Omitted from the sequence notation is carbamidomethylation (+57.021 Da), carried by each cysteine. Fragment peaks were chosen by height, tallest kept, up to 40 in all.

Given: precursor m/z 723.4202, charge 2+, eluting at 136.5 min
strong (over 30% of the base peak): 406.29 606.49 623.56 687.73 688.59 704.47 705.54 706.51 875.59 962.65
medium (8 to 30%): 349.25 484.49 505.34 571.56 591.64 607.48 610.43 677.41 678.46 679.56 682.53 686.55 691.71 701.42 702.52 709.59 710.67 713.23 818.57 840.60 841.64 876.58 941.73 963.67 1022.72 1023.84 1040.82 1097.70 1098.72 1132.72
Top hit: SLIGLSGVLTVGSSR
Match probability: 0.99
PTMs: none; Calculated mass: 1444.8249 Da; Mass error: +0.6 ppm; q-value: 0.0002; Source protein: Stabilin-1 (STAB1, Q9NY15); Taxon: Homo sapiens; Observed mass: 1444.826 Da
Fragment annotation: 349.25 [y3], 406.29 [y4], 505.34 [y5], 606.49 [y6], 818.57 [y8], 875.59 [y9], 962.65 [y10], 1132.72 [y12], 623.56 [y13++], 484.49 [b5], 571.56 [b6], 840.60 [b9], 941.73 [b10], 1040.82 [b11], 1097.70 [b12], 610.43 [b7-H2O], 709.59 [b8-H2O], 1022.72 [b11-H2O], 607.48 [y6 13C], 841.64 [b9 13C], 876.58 [y9 13C], 963.67 [y10 13C], 1023.84 [b11-H2O 13C], 1098.72 [b12 13C]

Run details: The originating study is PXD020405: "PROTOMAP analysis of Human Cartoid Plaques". Species of origin: Homo sapiens. Experimental condition: material: carotid atherosclerotic plaque tissue; clinical group: carotid atherosclerosis; method: SDS-PAGE in-gel tryptic digest, label-free LC-MS/MS; fraction: gel band 1. The digestion used trypsin. Fragmentation = CID. MS2 resolution: low (0.5 m/z tolerance).